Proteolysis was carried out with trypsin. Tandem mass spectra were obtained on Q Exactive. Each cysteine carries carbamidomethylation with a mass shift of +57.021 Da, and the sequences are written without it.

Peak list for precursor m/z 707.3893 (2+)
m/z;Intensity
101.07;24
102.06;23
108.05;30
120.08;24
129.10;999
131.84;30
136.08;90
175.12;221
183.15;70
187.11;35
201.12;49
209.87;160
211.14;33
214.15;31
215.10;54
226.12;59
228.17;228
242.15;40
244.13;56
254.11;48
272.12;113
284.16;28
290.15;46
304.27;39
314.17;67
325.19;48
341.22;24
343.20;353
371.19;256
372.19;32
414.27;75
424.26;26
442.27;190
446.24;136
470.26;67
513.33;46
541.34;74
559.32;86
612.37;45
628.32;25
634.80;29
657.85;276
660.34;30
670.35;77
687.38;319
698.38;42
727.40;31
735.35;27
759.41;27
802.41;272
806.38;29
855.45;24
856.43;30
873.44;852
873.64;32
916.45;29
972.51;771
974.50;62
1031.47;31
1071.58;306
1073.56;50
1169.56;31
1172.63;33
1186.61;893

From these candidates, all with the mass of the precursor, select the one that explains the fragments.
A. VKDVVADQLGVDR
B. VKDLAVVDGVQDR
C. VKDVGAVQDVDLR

Option A, VKDVVADQLGVDR.

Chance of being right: 0.99
Peak identities:
- immonium Q, 101.07
- y1, 175.12
- internal DV-CO, 187.11
- b2-NH3, 211.14
- internal QL-CO, 214.15
- internal DV, 215.10
- b2, 228.17
- internal QL, 242.15
- internal KD, 244.13
- internal GVD, 272.12
- y2, 290.15
- internal DVV, 314.17
- b3-H2O, 325.19
- b3, 343.20
- y3-NH3, 372.19
- a4, 414.27
- b4-H2O, 424.26
- b4, 442.27
- y4, 446.24
- b5, 541.34
- y5, 559.32
- b6, 612.37
- y12++, 657.85
- y6-NH3, 670.35
- y6, 687.38
- precursor-H2O++, 698.38
- b7, 727.40
- y7, 802.41
- y8, 873.44
- y9, 972.51
- y10, 1071.58
- y11, 1186.61